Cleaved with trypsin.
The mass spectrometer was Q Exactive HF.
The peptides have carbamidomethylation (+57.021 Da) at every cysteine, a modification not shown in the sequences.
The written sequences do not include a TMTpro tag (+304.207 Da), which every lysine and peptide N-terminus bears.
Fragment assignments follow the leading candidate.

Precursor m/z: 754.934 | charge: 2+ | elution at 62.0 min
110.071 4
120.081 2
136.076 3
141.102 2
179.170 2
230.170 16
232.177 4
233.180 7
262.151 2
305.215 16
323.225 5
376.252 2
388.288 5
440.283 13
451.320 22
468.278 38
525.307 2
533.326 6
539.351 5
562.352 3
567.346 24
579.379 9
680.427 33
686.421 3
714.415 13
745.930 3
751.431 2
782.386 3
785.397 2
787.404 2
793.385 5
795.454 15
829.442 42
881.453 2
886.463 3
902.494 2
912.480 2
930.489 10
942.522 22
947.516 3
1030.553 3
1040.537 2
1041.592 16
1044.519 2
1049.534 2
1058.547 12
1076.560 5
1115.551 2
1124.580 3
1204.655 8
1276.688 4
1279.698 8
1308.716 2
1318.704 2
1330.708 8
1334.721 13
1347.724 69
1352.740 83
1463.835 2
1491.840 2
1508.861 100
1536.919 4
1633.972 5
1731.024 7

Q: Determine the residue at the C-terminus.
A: Lysine, written K.

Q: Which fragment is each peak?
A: 120.081 -> imm. F; 136.076 -> imm. Y; 305.215 -> whole tag; 440.283 -> a1; 451.320 -> y1; 468.278 -> b1; 539.351 -> a2; 562.352 -> y2-NH3; 567.346 -> b2; 579.379 -> y2; 680.427 -> y3; 686.421 -> a3; 714.415 -> b3; 745.930 -> precursor-H2O++; 795.454 -> y4; 829.442 -> b4; 902.494 -> a5; 912.480 -> b5-H2O; 930.489 -> b5; 942.522 -> y5; 1030.553 -> a6; 1040.537 -> b6-H2O; 1041.592 -> y6; 1058.547 -> b6; 1508.861 -> precursor

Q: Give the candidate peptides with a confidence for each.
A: YVFDTQK - 99%

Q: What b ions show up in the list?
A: b1, b2, b3, b4, b5 and b6.